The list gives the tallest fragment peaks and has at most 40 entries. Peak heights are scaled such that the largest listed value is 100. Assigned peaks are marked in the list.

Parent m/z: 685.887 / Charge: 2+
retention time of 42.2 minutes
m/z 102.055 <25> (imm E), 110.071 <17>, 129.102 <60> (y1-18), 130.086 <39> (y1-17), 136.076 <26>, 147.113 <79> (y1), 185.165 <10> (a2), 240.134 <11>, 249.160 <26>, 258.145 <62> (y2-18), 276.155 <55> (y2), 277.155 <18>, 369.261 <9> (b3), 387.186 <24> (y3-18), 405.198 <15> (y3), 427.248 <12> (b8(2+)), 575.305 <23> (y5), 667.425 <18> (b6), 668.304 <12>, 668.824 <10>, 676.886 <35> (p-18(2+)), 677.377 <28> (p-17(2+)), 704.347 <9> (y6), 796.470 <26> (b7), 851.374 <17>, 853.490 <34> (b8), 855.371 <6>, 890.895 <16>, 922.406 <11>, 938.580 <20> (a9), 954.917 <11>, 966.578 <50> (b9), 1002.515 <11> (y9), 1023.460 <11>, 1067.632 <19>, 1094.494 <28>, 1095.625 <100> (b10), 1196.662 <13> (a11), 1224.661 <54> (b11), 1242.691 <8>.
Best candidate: VLRVAQEGLEEK
Probability correct: 99%
Chemical formula: C59H103N17O20; Matched intensity: 77%; Cleavages seen: 7 of 11; Protein match: Nesprin-1 (Syne1, Q6ZWR6); Species: Mus musculus; Neutral mass: 1369.759 Da; Residues whose order the peaks leave open: V1-R3, V4-Q6

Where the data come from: This one is from Mus musculus. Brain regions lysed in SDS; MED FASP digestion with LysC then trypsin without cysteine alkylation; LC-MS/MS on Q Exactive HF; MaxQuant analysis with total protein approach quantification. Recorded for this sample: strain: C57BL/10J; extract: SDS lysate, MED FASP LysC and trypsin digest. Digested with trypsin. Instrument: Q Exactive HF (fragmentation by HCD).